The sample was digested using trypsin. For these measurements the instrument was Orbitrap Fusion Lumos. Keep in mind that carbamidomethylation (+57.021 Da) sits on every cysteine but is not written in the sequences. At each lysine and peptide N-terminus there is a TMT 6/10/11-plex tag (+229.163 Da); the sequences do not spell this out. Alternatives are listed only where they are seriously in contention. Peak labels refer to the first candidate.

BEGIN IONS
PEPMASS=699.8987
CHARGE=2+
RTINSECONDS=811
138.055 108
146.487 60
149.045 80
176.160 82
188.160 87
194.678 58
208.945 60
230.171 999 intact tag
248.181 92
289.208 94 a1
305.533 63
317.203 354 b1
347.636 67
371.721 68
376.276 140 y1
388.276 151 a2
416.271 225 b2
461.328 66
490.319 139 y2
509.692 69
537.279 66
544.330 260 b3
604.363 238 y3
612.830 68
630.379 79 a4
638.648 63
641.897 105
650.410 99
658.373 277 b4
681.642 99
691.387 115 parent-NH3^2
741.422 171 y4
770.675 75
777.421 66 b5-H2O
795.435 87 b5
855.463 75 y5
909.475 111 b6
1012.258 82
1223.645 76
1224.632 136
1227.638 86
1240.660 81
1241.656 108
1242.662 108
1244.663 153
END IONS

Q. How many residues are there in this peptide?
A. Residues: 8.

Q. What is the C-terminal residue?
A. Lysine (K).

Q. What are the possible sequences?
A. SVQNHNNK
Probability correct: 99%